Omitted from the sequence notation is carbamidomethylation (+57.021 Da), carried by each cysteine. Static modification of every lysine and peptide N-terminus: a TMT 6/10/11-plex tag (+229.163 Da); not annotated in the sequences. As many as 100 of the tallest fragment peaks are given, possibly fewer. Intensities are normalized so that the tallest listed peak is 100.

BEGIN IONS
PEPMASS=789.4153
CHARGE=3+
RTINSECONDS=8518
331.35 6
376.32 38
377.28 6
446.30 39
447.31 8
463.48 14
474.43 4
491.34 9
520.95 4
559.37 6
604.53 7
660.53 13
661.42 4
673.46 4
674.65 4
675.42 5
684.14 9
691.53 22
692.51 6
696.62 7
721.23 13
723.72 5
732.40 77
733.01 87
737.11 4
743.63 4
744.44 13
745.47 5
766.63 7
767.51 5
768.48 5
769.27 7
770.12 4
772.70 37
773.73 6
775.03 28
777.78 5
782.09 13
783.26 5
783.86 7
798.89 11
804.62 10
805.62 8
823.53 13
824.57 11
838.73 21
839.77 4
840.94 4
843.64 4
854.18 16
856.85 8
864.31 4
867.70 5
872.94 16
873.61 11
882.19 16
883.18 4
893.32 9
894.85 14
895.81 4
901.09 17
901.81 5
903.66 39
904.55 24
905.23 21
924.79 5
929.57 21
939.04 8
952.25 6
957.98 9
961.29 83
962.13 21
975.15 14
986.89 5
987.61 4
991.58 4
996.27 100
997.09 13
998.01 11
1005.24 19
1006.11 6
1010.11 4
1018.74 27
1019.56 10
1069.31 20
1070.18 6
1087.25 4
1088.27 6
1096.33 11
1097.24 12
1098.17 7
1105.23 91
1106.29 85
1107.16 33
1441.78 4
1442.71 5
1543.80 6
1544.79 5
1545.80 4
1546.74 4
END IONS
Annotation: 376.32 [y1 +K]; 491.34 [y2 +D]; 604.53 [y3 +I]; 691.53 [y4 +S]; 804.62 [y5 +I]; 903.66 [y6 +V]; 1543.80 [y12]; 772.70 [y12^2]; 854.18 [y13^2 +Y]; 961.29 [y15^2 +IT]; 1018.74 [y16^2 +D]; 331.35 [b1 +T]; 446.30 [b2 +D]; 559.37 [b3 +I]; 660.53 [b4 +T]; 823.53 [b5 +Y]; 991.58 [b7 +PA]; 732.40 [b11^2]; 782.09 [b12^2 +V]; 838.73 [b13^2 +I]; 882.19 [b14^2 +S]; 996.27 [b16^2 +ID]; 474.43 [y2-17]; 673.46 [y4-18]; 872.94 [b14-18^2]; 929.57 [b15-18^2]; 377.28 [y1 13C]; 447.31 [b2 13C]; 661.42 [b4 13C]; 692.51 [y4 13C]
Suggested sequence: TDITYPAGFMDVISIDK plus a sodium ion in place of a proton (+21.982 Da), site not determined
ID confidence: 0.90
Runners-up: n/a
Neutral mass: 2365.224 Da

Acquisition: Sample: Homo sapiens. The proteins were cleaved with trypsin. The instrument in this experiment was Orbitrap Fusion Lumos; ions were fragmented by CID. Fragment tolerance: 0.5 m/z.